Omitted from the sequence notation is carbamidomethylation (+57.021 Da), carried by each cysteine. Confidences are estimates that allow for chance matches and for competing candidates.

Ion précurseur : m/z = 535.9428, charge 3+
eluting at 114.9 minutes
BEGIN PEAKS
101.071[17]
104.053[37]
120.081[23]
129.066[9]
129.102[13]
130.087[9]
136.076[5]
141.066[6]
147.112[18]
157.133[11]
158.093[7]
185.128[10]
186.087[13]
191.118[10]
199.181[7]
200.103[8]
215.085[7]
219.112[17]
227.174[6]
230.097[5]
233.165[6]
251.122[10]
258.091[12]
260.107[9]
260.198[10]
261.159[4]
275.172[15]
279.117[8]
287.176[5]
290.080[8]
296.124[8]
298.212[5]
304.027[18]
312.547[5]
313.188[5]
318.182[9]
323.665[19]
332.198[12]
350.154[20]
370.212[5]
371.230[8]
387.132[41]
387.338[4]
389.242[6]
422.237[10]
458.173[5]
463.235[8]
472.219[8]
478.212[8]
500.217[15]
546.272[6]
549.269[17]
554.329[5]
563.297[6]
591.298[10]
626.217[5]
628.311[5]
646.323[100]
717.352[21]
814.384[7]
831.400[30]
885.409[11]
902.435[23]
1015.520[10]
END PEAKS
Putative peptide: GAMFALLANAPCEIK
Probability: 0.99
PTMs: only the fixed ones; Molecular formula: C71H116N18O20S2; Theoretical neutral mass: 1604.8055 Da; Mass error: +0.7 ppm; Share of listed intensity explained: 82%; Bonds covered: 12 of 14; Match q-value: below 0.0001; From protein: 3-phosphoshikimate 1-carboxyvinyltransferase (aroA, A0AAI8MMA3); Position in protein: 29-43; Precursor neutral mass: 1604.807 Da
Labelled peaks:
ion	m/z
y5	646.323
int(PCE)	387.132
Imm-M	104.053
y7	831.400
Imm-F	120.081
y8	902.435
y6	717.352
int(AMF)	350.154
y5++	323.665
y1	147.112
int(FA)	219.112
y4	549.269
a2	101.071
int(PCEI)	500.217
y1-H2O	129.102
int(AN)	186.087
int(FAL)	332.198
int(PC)	258.091
int(AL-CO)	157.133
y8-NH3	885.409
y9	1015.520
y2	260.198
int(AL)	185.128
int(FA-CO)	191.118
b6	591.298
int(MF-CO)	251.122
b2	129.066
b3	260.107
y1-NH3	130.087
b5	478.212
int(MF)	279.117
int(MFAL)	463.235
int(CE)	290.080
y3-H2O	371.230
y7-NH3	814.384
int(LL-CO)	199.181
int(AN-CO)	158.093
a6	563.297
int(LL)	227.174
y3	389.242
y5-H2O	628.311
int(APCE)	458.173
int(ALL)	298.212
int(PC-CO)	230.097

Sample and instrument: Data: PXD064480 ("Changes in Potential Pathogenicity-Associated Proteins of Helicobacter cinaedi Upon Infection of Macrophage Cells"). Source species: Helicobacter cinaedi CCUG 18818 = ATCC BAA-847. Proteins were subjected to digestion with trypsin. Recorded on Q Exactive HF.